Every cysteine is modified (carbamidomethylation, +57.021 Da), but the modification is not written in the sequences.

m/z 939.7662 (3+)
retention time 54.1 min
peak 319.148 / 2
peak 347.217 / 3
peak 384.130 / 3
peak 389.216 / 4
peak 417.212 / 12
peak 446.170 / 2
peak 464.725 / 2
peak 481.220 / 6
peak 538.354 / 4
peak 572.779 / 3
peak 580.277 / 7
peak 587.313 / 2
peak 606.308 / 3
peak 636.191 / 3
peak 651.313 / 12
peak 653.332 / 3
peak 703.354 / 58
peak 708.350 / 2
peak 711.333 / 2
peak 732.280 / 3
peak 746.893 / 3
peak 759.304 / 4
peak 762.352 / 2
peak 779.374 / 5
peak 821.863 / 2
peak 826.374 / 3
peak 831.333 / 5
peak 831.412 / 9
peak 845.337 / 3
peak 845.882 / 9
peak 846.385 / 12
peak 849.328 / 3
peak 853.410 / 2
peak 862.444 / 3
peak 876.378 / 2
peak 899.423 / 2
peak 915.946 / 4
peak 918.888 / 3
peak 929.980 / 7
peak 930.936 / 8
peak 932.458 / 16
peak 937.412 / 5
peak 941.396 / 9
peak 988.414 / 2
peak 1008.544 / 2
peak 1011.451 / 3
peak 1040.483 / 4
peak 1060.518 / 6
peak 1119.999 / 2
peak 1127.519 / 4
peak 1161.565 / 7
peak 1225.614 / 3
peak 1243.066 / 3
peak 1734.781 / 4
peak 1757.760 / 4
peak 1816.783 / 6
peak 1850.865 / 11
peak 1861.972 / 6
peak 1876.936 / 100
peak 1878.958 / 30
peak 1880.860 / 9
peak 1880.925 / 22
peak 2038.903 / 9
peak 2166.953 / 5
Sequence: AM[Oxidation]VVYAQFGGSPCSGGATQTQPCVTAR (90%)
Modified residues: oxidation on M2 | Calculated mass: 2816.2680 Da | Mass error: +3.1 ppm | Explained intensity: 38% | Cleavages seen: 11 of 26 | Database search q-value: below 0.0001 | Neutral mass: 2816.277 Da
Identified fragments:
417.212: b4+
580.277: b5+
587.313: b6-CH4SO+
651.313: b6+
703.354: y6+
762.352: b7-NH3+
779.374: b7+
831.412: y7+
845.882: y16++
846.385: y16++ M+1
862.444: b8-CH4SO+
932.458: y8+
937.412: y19-H2O++
1040.483: b10+
1060.518: y9+
1127.519: b11+
1161.565: y10+
1757.760: b18+
2038.903: y20+
2166.953: y21+

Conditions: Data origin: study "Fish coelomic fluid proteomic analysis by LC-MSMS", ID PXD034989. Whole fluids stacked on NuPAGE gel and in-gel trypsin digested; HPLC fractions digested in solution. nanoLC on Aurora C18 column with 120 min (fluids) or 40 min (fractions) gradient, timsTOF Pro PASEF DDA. The protease used was trypsin. Measured on timsTOF Pro.